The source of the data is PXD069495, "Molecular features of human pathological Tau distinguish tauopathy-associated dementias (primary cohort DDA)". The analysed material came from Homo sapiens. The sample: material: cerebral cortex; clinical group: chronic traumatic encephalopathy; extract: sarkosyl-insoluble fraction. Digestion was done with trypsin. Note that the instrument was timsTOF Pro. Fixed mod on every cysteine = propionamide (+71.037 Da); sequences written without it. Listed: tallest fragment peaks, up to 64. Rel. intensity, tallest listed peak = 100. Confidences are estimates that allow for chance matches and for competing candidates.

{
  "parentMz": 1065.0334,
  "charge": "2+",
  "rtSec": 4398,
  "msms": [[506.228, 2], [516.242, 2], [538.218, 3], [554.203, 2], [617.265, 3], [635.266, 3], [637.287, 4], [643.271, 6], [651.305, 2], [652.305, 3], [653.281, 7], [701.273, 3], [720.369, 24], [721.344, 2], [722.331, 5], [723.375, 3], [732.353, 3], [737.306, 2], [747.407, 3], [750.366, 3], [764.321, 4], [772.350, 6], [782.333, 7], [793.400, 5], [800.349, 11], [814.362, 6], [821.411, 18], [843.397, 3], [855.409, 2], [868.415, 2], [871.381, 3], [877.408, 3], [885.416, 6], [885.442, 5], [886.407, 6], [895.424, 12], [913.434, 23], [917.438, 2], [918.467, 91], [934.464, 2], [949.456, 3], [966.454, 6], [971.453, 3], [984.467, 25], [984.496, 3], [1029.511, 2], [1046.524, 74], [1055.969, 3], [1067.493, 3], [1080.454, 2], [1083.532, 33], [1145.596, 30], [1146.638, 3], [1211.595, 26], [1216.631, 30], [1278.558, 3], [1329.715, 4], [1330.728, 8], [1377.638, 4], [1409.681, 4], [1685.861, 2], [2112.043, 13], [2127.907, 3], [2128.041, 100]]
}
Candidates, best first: {"VYSSSEFLAVQPTPTFAER": "90%"}
Modified residues: none
Precursor error: +2.1 ppm
Matched intensity: 64%
Protein: Microtubule-associated serine/threonine-protein kinase 3 (MAST3, O60307)
Protein positions: 707-725
Species: Homo sapiens
Precursor neutral mass: 2128.052 Da
Residues the ladder does not order: V1-E6, P14-R19
Ion assignments:
b5-H2O: 506.228
b6-H2O: 635.266
b6: 653.281
y6: 720.369
a7: 772.350
b7-H2O: 782.333
b7: 800.349
y7: 821.411
b8-H2O: 895.424
b8: 913.434
y8: 918.467
b9-H2O: 966.454
b9: 984.467
y9-NH3: 1029.511
y9: 1046.524
b10: 1083.532
y10: 1145.596
b11: 1211.595
y11: 1216.631
y12: 1329.715
b13: 1409.681